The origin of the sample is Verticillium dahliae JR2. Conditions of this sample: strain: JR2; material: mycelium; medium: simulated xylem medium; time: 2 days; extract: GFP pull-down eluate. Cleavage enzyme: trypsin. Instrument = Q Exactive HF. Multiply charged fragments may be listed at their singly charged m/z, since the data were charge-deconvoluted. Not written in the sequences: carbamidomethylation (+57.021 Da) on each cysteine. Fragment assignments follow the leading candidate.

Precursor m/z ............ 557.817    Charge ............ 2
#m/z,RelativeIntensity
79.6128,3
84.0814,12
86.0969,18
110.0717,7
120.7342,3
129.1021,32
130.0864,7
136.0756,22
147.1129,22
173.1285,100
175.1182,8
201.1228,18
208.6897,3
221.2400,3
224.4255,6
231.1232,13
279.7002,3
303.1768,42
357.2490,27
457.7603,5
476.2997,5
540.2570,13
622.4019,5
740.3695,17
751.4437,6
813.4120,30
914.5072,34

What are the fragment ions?
immonium K-NH3 at 84.0814, immonium L/I at 86.0969, immonium H at 110.0717, y1-H2O at 129.1021, y1-NH3 at 130.0864, immonium Y at 136.0756, y1 at 147.1129, a2 at 173.1285, b2 at 201.1228, y3 at 357.2490, y7++ at 457.7603, y4-H2O at 476.2997, y5 at 622.4019, b6-H2O at 740.3695, y6 at 751.4437, y7 at 914.5072

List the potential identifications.
SIYEKHPLK, probability 99%